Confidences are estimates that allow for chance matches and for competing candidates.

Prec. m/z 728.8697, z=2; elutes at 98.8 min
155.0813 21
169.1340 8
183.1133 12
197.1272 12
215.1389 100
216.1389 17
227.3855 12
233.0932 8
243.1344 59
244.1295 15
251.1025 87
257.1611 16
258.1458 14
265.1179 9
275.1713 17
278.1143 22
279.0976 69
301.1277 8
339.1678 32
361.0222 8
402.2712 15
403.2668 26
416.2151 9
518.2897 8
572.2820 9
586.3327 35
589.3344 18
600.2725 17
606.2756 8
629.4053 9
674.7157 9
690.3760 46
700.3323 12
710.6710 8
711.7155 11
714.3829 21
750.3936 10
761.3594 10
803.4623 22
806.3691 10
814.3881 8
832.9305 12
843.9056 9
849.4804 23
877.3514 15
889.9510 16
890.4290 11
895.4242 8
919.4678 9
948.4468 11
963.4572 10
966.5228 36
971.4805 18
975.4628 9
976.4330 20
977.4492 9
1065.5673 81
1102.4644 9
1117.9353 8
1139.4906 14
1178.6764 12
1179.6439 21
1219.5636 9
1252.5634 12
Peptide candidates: {"DYISEGYNIAAIK": "90%"}
Calculated mass: 1455.7246 Da; Error: +0.2 ppm; Backbone bonds with an ion: 5 of 12; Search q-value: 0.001; Taxon: Streptococcus pneumoniae
Peak labels: 251.1025 a2, 279.0976 b2, 402.2712 y4, 629.4053 y6, 849.4804 y8, 1065.5673 y10

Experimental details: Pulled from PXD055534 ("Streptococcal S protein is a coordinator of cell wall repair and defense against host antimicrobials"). Origin (species): Streptococcus pneumoniae D39. Sample details: strain: D39; material: cell lysate; medium: C+Y medium; time: exponential phase (OD600 0.2); extract: GFP-Trap pull-down. Protease for the digest: trypsin. Mass spectrometer used: Orbitrap Exploris 480.